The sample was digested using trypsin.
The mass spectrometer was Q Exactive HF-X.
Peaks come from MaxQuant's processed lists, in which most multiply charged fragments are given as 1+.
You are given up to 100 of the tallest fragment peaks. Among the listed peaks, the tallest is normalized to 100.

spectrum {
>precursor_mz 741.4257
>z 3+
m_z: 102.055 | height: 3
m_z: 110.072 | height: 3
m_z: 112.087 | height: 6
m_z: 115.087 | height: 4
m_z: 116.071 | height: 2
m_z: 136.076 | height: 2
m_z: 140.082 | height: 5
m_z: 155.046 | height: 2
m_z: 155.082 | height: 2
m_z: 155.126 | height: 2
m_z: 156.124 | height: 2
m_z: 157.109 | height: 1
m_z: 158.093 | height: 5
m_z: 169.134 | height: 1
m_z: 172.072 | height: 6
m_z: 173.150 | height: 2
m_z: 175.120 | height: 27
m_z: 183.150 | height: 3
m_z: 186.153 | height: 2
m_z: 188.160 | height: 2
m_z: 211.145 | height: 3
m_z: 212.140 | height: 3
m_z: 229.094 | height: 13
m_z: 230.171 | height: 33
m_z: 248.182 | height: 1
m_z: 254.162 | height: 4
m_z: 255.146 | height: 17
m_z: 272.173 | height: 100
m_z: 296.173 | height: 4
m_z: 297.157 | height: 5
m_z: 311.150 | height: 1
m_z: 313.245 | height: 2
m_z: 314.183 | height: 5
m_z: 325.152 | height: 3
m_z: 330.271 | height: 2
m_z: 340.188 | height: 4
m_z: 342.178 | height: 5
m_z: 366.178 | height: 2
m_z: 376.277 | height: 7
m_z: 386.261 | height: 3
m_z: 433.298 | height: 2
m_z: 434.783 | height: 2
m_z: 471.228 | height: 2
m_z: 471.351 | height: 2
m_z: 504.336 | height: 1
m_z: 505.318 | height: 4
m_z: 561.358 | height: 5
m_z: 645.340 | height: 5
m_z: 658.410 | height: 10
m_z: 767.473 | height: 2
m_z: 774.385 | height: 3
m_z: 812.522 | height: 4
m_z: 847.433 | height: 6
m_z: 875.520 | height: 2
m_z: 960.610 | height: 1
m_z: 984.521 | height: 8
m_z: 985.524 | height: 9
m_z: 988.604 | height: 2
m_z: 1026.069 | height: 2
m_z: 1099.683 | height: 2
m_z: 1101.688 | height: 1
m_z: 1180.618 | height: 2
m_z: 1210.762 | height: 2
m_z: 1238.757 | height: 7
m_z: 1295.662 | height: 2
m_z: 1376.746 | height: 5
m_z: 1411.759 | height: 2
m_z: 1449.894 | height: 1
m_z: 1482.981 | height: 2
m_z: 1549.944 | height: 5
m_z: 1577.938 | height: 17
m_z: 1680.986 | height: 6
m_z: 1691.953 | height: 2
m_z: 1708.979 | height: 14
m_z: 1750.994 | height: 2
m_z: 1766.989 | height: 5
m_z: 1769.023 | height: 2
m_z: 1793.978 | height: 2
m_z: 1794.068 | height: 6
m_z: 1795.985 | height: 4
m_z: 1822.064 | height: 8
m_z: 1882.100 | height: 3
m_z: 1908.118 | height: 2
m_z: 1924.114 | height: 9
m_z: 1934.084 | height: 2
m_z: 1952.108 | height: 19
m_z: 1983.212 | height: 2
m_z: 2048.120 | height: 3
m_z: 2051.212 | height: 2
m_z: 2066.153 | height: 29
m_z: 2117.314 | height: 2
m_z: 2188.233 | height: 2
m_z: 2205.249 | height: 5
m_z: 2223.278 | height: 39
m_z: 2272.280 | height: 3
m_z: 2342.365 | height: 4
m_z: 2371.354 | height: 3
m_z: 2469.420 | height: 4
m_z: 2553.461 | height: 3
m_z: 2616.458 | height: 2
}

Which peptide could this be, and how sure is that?
GNGLIK[TMT6plex]VNGRPLEMIEPR
ID confidence: 0.99

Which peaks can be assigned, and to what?
y1 (175.12), y2 (272.17), y5 (645.34), y6 (774.39), y8 (984.52), y16 (2051.21), b2 (172.07), b3 (229.09), b4 (342.18), b6 (812.52), b10 (1238.76), b13 (1577.94), b14 (1708.98), b15 (1822.06), y1-H2O (157.11), y1-NH3 (158.09), y2-H2O (254.16), y2-NH3 (255.15), y10-NH3 (1180.62), y13-NH3 (1750.99), b2-NH3 (155.05), b4-NH3 (325.15), b14-NH3 (1691.95), b16-NH3 (1934.08), a4 (314.18), a10 (1210.76), a13 (1549.94), a14 (1680.99), a15 (1794.07), int. PL-CO (183.15), int. PL (211.15), int. PLE (340.19), int. PLEM (471.23), int. IK[TMT6plex] (471.35), immonium E (102.06), immonium R-NH3 (112.09), tag ion (230.17), y8 M+1 (985.52)